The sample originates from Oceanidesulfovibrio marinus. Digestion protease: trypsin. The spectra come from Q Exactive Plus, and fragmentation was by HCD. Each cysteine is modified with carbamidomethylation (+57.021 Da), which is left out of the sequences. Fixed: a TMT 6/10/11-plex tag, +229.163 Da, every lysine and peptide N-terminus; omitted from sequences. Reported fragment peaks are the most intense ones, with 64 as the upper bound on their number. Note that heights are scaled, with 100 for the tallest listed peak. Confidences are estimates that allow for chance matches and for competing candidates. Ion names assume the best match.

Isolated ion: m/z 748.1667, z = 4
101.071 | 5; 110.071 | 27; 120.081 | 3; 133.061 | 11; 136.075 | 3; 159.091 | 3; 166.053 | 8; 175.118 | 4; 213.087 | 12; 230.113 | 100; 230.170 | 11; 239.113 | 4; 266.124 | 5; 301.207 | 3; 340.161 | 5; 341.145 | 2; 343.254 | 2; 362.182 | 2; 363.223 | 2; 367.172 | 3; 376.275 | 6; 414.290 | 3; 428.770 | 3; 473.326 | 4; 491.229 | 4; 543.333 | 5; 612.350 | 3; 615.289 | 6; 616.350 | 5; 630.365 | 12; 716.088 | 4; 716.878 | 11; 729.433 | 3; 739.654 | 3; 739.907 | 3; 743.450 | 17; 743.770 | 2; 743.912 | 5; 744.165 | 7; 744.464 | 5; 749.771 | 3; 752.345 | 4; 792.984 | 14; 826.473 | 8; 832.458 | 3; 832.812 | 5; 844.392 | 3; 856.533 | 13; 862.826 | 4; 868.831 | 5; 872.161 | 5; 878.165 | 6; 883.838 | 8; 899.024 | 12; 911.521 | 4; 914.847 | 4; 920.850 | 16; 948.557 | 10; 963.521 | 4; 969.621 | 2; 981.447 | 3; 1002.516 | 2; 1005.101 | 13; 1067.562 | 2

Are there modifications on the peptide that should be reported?
The answer is no.

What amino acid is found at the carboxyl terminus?
That is asparagine (N).

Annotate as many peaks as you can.
133.06 y1+; 230.11 y2+; 844.39 y7+; 981.45 y8+; 491.23 y8++; 1067.56 y16++; 301.21 b1+; 414.29 b2+; 543.33 b3+; 630.37 b4+; 743.45 b5+; 856.53 b6+; 969.62 b7+; 792.98 b10++; 899.02 b12++; 948.56 b13++; 1005.10 b14++; 716.09 b15+++; 749.77 b16+++; 878.17 b19+++; 920.85 b20+++; 213.09 y2-NH3+; 340.16 y3-H2O+; 341.15 y3-NH3+; 612.35 b4-H2O+; 743.91 parent-NH3++++; 239.11 int. HT; 266.12 int. HQ; 367.17 int. THQ; 616.35 int. EEK; 729.43 int. IEEK; 101.07 imm Q; 110.07 imm H; 120.08 imm F; 230.17 cleaved tag; 744.17 parent-NH3++++ isotope

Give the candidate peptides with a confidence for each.
ALESILIEEKPDVIHTFTHQPN
Confidence: 99%
Could also be: none found

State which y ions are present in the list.
y1, y2, y7, y8 and y16.

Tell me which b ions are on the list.
b1, b2, b3, b4, b5, b6, b7, b10, b12, b13, b14, b15, b16, b19 and b20.